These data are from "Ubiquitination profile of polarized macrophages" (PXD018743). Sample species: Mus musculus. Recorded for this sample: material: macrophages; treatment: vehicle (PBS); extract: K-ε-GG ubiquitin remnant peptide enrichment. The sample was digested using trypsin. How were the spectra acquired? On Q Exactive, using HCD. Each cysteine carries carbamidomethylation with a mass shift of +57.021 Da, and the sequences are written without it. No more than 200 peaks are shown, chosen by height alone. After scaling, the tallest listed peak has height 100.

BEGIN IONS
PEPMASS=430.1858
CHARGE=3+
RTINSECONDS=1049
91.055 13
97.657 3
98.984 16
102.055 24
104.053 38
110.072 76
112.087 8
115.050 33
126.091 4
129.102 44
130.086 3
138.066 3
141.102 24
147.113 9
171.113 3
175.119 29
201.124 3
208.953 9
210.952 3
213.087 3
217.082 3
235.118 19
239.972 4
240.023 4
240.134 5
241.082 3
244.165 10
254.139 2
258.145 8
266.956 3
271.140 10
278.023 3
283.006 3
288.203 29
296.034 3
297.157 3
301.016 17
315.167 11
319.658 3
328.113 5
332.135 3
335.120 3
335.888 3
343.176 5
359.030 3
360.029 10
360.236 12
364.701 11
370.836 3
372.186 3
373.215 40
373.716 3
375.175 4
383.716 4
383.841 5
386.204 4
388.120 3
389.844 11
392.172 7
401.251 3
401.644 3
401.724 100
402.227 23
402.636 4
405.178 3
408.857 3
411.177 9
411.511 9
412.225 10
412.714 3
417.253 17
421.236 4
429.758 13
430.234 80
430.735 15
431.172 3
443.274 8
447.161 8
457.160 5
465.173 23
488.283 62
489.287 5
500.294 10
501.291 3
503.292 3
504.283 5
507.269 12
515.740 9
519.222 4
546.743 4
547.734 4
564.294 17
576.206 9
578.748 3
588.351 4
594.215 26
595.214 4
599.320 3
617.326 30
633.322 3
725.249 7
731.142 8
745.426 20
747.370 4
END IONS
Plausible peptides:
#1 HPDDEMM[Oxidation]K[GG]R (very strong, 99%)
Modified residues: oxidation on M7 and a diglycine remnant of ubiquitin on K8
Molecular formula: C50H81N17O19S2
Calculated mass: 1287.5336 Da
Mass error: +1.5 ppm
Intensity explained: 26%
Cleavages seen: 6 of 8
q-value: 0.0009
Source protein: Cartilage-associated protein (Crtap, Q9CYD3)
Position in protein: 174-182
Taxon: Mus musculus
Measured neutral mass: 1287.536 Da
Assignments: y1 175.119; y2 417.253; y3 564.294; b2 235.118; b4 465.173; b5 594.215; b6 725.249; y3-CH4SO 500.294; b3-H2O 332.135; b4-H2O 447.161; b5-H2O 576.206; PDD internal 328.113; imm(E) 102.055; imm(M) 104.053; imm(H) 110.072; imm(R-NH3) 112.087; b5 iso1 595.214